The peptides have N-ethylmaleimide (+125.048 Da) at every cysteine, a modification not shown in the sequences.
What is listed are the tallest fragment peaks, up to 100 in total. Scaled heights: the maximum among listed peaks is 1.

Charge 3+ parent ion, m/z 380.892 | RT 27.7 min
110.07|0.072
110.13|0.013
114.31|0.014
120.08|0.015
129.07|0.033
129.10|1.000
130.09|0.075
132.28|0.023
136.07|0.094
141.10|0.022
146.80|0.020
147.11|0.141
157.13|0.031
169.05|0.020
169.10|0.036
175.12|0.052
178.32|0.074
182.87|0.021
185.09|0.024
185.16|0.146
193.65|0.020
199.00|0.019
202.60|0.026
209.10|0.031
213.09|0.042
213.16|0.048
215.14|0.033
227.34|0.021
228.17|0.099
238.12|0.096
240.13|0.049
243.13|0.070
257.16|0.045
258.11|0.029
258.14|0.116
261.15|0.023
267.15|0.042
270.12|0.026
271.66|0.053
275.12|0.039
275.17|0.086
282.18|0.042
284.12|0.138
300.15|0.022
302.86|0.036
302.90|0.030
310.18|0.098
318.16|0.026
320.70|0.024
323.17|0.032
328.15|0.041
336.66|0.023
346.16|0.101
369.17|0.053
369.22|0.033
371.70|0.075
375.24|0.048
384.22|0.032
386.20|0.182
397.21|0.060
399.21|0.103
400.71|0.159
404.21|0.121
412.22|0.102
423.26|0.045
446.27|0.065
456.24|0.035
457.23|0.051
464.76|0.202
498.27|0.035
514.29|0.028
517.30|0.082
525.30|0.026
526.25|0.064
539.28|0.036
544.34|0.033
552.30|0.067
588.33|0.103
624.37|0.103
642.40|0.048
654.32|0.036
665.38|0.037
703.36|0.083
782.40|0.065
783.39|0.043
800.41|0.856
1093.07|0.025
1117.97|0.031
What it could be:
- LVKPDAIEQK, 99%
PTMs: none | Explained intensity: 63% | Protein match: BY PROTMAP: gi|472583336|gb|EMS20979.1| S-adenosylmethionine-dependent methyltransferase [Rhodosporidium toruloides NP11] gi|647401749|emb|CDR48104.1| RHTO0S16e01332g1_1 [Rhodosporidium toruloides] (FGENESH: predicted gene_2.270, A0A0K3C9M9) | Location: 353-362 | Observed mass: 1139.654 Da
What each peak is: y(1)-H2O (129.10); y(1)-NH3 (130.09); y(1) (147.11); a(2) (185.16); b(2) (213.16); y(2)-H2O (257.16); y(2)-NH3 (258.14); y(2) (275.17); internal PDA (284.12); internal DAI (300.15); y(8)+++ (310.18); y(3)-H2O (386.20); internal PDAI (397.21); y(7)++ (400.71); y(3) (404.21); internal KPDA (412.22); y(8)-NH3++ (456.24); y(8)++ (464.76); y(9)++ (514.29); y(4) (517.30); internal PDAIE (526.25); y(5) (588.33); b(6) (624.37); y(6) (703.36); y(7)-H2O (782.40); y(7)-NH3 (783.39); y(7) (800.41)

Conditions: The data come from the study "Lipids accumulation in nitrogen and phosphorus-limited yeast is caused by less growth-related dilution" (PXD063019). Organisms in this study: Yarrowia lipolytica and Rhodotorula toruloides. Experimental condition: strain: IFO0880; material: cells; method: label-free data-dependent acquisition, Orbitrap Fusion Lumos. Enzyme used for proteolysis: trypsin. Fragmentation: HCD.